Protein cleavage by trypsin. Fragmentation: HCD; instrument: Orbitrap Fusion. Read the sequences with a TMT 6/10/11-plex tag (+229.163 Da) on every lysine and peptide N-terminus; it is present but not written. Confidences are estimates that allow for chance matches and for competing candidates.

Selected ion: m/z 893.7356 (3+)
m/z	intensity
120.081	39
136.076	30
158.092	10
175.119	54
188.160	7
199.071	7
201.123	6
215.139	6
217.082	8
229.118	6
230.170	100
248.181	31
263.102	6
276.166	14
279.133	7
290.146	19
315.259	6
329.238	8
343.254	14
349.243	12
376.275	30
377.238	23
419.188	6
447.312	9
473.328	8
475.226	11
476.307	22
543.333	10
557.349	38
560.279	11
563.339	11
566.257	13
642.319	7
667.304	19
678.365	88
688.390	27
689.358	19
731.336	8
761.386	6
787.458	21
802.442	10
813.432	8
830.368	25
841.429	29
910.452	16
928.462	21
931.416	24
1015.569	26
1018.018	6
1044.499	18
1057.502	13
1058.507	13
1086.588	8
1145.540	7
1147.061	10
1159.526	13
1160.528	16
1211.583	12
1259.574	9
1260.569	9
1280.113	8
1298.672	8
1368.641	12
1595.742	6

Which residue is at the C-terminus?
R = arginine.

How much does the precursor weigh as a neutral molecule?
That works out to 2678.185 Da: (m/z − 1.00728) × 3.

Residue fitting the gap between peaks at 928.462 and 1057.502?
The residue matching the gap of 129.040 is glutamate (E), residue mass 129.043.

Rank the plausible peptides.
FVSDYSESDGGFDLTYTFEDR (firm)

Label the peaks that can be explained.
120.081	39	Imm-F
136.076	30	Imm-Y
158.092	10	y1-NH3
175.119	54	y1
188.160	7	unassigned
199.071	7	int SE-H2O
201.123	6	int DL-CO
215.139	6	int LT
217.082	8	int SE
229.118	6	int DL
230.170	100	tag ion
248.181	31	unassigned
263.102	6	int FD
276.166	14	unassigned
279.133	7	unassigned
290.146	19	y2
315.259	6	unassigned
329.238	8	unassigned
343.254	14	unassigned
349.243	12	a1
376.275	30	unassigned
377.238	23	b1
419.188	6	y3
447.312	9	unassigned
473.328	8	unassigned
475.226	11	unassigned
476.307	22	b2
543.333	10	unassigned
557.349	38	unassigned
560.279	11	unassigned
563.339	11	b3
566.257	13	y4
642.319	7	unassigned
667.304	19	y5
678.365	88	b4
688.390	27	unassigned
689.358	19	unassigned
731.336	8	unassigned
761.386	6	unassigned
787.458	21	unassigned
802.442	10	unassigned
813.432	8	a5
830.368	25	y6
841.429	29	b5
910.452	16	b6-H2O
928.462	21	b6
931.416	24	y7
1015.569	26	unassigned
1018.018	6	unassigned
1044.499	18	y8
1057.502	13	b7
1058.507	13	b7 isotope
1086.588	8	unassigned
1145.540	7	unassigned
1147.061	10	unassigned
1159.526	13	y9
1160.528	16	y9 isotope
1211.583	12	unassigned
1259.574	9	b9
1260.569	9	b9 isotope
1280.113	8	unassigned
1298.672	8	unassigned
1368.641	12	unassigned
1595.742	6	unassigned

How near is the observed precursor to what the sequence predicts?
With a calculated m/z of 893.7360, the error comes to -0.5 ppm.

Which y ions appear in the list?
y1, y2, y3, y4, y5, y6, y7, y8 and y9.